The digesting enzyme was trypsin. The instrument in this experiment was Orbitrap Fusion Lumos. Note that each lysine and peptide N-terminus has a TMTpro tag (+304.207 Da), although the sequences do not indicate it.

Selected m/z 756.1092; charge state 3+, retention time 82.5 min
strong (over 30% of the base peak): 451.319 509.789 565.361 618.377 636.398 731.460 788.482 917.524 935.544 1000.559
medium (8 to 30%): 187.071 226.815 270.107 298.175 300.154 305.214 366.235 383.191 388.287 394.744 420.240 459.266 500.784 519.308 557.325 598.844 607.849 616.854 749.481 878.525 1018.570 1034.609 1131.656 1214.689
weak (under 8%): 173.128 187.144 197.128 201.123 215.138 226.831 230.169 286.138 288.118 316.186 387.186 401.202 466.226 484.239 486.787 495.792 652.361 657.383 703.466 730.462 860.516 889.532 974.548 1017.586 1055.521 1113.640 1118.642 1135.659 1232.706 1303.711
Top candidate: DVVIGETITVGELANK, probability 0.99
PTMs: only the fixed ones; Formula: C88[13C]14H174N20[15N]4O32; Calculated mass: 2265.3077 Da; Precursor error: -0.9 ppm; Precursor neutral mass: 2265.306 Da
Matched peaks: 173.128 -> TV-CO internal | 187.071 -> GE internal | 187.144 -> TI-CO internal | 197.128 -> TI-H2O internal | 201.123 -> TV internal | 215.138 -> TI internal | 270.107 -> GET-H2O internal | 286.138 -> VGE internal | 288.118 -> GET internal | 298.175 -> TIT-H2O internal | 300.154 -> IGE internal | 305.214 -> tag ion | 316.186 -> TIT internal | 387.186 -> TVGE internal | 401.202 -> IGET internal | 420.240 -> b1+ | 451.319 -> y1+ | 519.308 -> b2+ | 565.361 -> y2+ | 618.377 -> b3+ | 636.398 -> y3+ | 703.466 -> a4+ | 731.460 -> b4+ | 749.481 -> y4+ | 788.482 -> b5+ | 860.516 -> y5-H2O+ | 878.525 -> y5+ | 889.532 -> a6+ | 917.524 -> b6+ | 935.544 -> y6+ | 1000.559 -> b7-H2O+ | 1017.586 -> y7-NH3+ | 1018.570 -> b7+ | 1034.609 -> y7+ | 1113.640 -> b8-H2O+ | 1118.642 -> y8-NH3+ | 1131.656 -> b8+ | 1135.659 -> y8+ | 1214.689 -> b9-H2O+ | 1232.706 -> b9+